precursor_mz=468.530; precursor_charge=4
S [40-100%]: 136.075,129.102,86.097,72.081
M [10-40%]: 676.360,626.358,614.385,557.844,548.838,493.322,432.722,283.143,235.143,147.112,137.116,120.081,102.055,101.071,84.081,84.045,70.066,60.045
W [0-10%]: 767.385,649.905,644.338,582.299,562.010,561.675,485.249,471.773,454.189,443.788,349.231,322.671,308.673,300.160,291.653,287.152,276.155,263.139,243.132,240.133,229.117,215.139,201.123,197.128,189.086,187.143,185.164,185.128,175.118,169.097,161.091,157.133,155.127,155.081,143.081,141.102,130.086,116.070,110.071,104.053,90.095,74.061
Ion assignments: a1 (60.045), imm(V) (72.081), y1++ (74.061), imm(E-H2O) (84.045), imm(K-NH3) (84.081), imm(L/I) (86.097), imm(Q) (101.071), imm(E) (102.055), y1-H2O (129.102), y1-NH3 (130.086), y1 (147.112), a2 (161.091), b2 (189.086), y2 (276.155), b5++ (287.152), b6++ (322.671), y7++ (443.788), y8++ (493.322), y9-H2O++ (548.838), y9++ (557.844), y14+++ (561.675), y14+++ 13C (562.010), y10++ (614.385), b6 (644.338), y11++ (649.905)
Putative peptide: STKQQALEVIKQLKEK
Assignment confidence: 99%
Formula: C82H147N23O26 | Explained intensity: 50% | Backbone bonds with an ion: 8 of 15 | Organism: Homo sapiens | Neutral mass: 1870.091 Da | Stretches of unproven order: S1-T2, K3-Q5, I10-K14

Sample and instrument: The origin of the sample is Homo sapiens. The sample: strain: U2OS; material: cells; method: SILAC labelling, Q Exactive. Cleaved with trypsin. Fragmentation by HCD.